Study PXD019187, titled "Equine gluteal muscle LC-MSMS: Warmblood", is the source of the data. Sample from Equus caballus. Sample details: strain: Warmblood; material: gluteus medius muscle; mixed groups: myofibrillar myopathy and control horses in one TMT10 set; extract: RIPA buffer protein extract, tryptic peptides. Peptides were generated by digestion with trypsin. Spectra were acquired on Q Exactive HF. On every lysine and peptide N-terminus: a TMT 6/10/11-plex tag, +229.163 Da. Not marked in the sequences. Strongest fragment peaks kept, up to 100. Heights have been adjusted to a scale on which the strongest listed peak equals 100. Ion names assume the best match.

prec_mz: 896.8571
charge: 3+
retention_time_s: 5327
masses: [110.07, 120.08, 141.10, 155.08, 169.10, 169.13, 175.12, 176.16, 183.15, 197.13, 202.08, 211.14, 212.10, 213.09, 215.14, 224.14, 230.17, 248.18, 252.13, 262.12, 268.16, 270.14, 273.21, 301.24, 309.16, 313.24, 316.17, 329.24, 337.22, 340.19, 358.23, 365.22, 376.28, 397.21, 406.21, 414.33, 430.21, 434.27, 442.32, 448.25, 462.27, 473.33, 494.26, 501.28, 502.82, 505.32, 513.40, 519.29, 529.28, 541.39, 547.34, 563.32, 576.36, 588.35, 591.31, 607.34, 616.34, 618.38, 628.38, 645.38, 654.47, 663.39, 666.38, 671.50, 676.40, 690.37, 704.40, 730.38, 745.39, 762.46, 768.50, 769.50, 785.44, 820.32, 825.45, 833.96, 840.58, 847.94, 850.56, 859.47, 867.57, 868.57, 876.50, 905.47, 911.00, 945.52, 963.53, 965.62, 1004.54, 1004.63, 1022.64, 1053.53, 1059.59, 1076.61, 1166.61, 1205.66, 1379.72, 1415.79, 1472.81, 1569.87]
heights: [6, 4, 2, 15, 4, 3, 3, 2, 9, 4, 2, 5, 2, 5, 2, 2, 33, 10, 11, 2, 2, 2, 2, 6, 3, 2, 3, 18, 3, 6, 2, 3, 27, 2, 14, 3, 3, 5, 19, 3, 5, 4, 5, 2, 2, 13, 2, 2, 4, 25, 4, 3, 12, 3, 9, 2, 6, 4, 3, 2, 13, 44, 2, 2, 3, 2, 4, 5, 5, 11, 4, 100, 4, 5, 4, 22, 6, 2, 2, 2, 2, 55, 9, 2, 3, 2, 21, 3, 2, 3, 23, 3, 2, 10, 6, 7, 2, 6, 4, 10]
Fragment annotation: 769.50 = b5; 868.57 = b6; 663.39 = y4; 230.17 = intact tag; 376.28 = y1; 541.39 = b3; 1022.64 = b8; 833.96 = y14^2+; 963.53 = y7; 442.32 = b2; 329.24 = b1; 155.08 = internal-PG; 406.21 = internal-PGPPG; 654.47 = b4; 505.32 = y2; 576.36 = y3; 762.46 = y5; 252.13 = internal-PGP; 1076.61 = y8; 1569.87 = y13; 183.15 = internal-PI-28; 591.31 = internal-PPGPIE; 876.50 = y6; 1205.66 = y9; 340.19 = internal-PIE; 840.58 = a6; 301.24 = a1; 1415.79 = y11; 462.27 = internal-PPGPI; 494.26 = internal-PGPIE; 211.14 = internal-PI; 1472.81 = y12; 825.45 = y14-17^2+; 197.13 = internal-VP; 785.44 = y13^2+; 965.62 = b7; 309.16 = internal-GPPG; 1004.63 = b8-18; 169.13 = internal-VP-28; 365.22 = internal-PGPI; 911.00 = y16^2+; 414.33 = a2; 268.16 = internal-GPI; 513.40 = a3; 945.52 = y7-18; 202.08 = internal-SN; 1059.59 = y8-17; 859.47 = y6-17; 607.34 = internal-PGPIEI; 850.56 = b6-18; 645.38 = y4-18; 397.21 = internal-GPIE
Candidate peptides: {"VIVLDVPGPPGPIEISNVSAEK": "very strong"}
Error: -0.8 ppm
Cleavages seen: 20 of 21
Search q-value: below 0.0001
From protein: Titin (TTN, A0A5F5PKC5)
Protein's organism: Equus caballus